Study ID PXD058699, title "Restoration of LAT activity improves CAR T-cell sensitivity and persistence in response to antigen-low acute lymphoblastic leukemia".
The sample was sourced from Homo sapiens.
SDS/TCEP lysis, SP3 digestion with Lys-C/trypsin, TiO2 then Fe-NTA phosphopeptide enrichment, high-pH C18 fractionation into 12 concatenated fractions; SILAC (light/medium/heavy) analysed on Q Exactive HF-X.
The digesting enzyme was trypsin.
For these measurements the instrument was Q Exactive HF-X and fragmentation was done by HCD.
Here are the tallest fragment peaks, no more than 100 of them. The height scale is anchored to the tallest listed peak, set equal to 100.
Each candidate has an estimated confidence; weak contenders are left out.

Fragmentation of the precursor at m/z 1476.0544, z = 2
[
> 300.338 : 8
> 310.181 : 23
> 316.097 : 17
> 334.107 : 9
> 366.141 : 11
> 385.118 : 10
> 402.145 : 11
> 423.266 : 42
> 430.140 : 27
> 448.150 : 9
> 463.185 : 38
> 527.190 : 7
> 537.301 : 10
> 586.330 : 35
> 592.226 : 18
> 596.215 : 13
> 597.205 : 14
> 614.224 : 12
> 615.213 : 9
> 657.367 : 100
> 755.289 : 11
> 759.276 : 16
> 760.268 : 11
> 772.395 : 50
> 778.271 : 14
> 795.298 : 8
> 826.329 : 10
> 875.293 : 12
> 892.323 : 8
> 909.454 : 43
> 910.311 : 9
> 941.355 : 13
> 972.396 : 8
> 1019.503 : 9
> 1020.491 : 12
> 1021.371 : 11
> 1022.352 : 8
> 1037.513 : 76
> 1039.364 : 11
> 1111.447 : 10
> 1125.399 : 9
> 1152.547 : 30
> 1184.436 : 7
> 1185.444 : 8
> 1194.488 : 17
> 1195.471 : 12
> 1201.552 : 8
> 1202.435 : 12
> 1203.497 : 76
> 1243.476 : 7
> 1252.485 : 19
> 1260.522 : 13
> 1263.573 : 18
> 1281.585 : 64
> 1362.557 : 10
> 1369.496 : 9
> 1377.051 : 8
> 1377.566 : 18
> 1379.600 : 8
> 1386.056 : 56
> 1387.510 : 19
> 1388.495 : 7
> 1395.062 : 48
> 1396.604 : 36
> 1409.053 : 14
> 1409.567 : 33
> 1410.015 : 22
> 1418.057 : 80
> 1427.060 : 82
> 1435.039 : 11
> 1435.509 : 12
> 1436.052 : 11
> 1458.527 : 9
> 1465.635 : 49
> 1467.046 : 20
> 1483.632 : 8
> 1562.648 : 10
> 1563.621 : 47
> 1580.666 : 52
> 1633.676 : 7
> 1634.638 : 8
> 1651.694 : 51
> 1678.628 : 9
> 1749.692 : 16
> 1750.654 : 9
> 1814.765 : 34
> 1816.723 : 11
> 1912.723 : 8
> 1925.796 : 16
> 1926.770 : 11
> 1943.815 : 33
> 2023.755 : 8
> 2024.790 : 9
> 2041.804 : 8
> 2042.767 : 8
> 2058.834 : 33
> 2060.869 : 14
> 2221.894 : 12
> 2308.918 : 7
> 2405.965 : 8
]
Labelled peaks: {"310.181": "y2", "423.266": "y3", "586.330": "y4", "657.367": "y5", "772.395": "y6", "909.454": "y7", "1037.513": "y8", "1152.547": "y9", "1281.585": "y10", "1396.604": "y11", "1563.621": "y12", "1678.628": "y13", "1749.692": "y14", "1912.723": "y15", "2041.804": "y16", "1252.485": "y20²⁺", "334.107": "b3", "448.150": "b4", "795.298": "b7", "910.311": "b8", "1039.364": "b9", "1202.435": "b10", "1388.495": "b12", "1019.503": "y8-H2O", "1020.491": "y8-NH3", "1263.573": "y10-H2O", "1379.600": "y11-NH3", "1465.635": "y12-H3PO4", "1580.666": "y13-H3PO4", "1651.694": "y14-H3PO4", "1814.765": "y15-H3PO4", "1943.815": "y16-H3PO4", "2023.755": "y16-H2O", "972.396": "y16-H3PO4²⁺", "2058.834": "y17-H3PO4", "2221.894": "y18-H3PO4", "1111.447": "y18-H3PO4²⁺", "2308.918": "y19-H3PO4", "2405.965": "y20-H3PO4", "1203.497": "y20-H3PO4²⁺", "1243.476": "y20-H2O²⁺", "1260.522": "y21-H3PO4²⁺", "1362.557": "y23-H3PO4²⁺", "316.097": "b3-H2O", "430.140": "b4-H2O", "527.190": "b5-H2O", "614.224": "b6-H2O", "615.213": "b6-NH3", "778.271": "b7-NH3", "892.323": "b8-H2O", "1022.352": "b9-NH3", "1184.436": "b10-H2O", "1427.060": "prec-H3PO4²⁺", "1467.046": "prec-H2O²⁺", "463.185": "internal-PSYD", "592.226": "internal-PSYDE", "755.289": "internal-PSYDEY", "1185.444": "b10-H2O M+1"}
Interpretation: EGM(ox)NPSYDEYADS(ph)DEDQHDAYLER(+6) (99%)
Modified residues: oxidation on M3, phosphorylation on S13 and a heavy SILAC label on R24
Calculated mass: 2950.0856 Da
Share of listed intensity explained: 68%
Precursor neutral mass: 2950.094 Da
Residues whose order the peaks leave open: E1-M3, P5-Y7, E23-R24